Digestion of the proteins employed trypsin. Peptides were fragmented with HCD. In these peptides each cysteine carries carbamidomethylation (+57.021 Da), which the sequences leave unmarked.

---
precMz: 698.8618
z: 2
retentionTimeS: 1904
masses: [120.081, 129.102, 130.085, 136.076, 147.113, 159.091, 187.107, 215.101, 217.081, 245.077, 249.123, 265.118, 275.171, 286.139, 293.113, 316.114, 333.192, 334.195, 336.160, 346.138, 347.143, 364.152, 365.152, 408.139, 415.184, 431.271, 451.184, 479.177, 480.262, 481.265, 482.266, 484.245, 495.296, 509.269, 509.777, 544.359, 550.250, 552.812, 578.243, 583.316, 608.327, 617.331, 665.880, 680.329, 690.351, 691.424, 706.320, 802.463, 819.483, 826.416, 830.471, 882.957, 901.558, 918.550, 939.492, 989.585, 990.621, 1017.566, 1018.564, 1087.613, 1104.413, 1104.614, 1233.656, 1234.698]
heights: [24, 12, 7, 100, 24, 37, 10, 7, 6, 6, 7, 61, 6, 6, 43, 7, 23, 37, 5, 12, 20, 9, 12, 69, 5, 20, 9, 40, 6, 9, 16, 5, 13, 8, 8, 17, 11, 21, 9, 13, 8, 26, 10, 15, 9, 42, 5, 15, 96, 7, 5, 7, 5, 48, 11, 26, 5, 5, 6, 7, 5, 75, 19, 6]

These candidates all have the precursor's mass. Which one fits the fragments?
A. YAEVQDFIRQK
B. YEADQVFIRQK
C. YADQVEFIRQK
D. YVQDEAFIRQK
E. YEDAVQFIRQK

Answer E: YEDAVQFIRQK.

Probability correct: 99%
Peak annotations: 147.113 = y1, 275.171 = y2, 431.271 = y3, 544.359 = y4, 691.424 = y5, 819.483 = y6, 918.550 = y7, 989.585 = y8, 495.296 = y8^2+, 1104.614 = y9, 552.812 = y9^2+, 1233.656 = y10, 617.331 = y10^2+, 293.113 = b2, 408.139 = b3, 479.177 = b4, 578.243 = b5, 129.102 = y1-18, 130.085 = y1-17, 802.463 = y6-17, 608.327 = y10-18^2+, 265.118 = a2, 451.184 = a4, 550.250 = a5, 690.351 = precursor-17^2+, 217.081 = internal ED-28, 245.077 = internal ED, 286.139 = internal DAV, 316.114 = internal EDA, 415.184 = internal EDAV, 120.081 = F immonium, 136.076 = Y immonium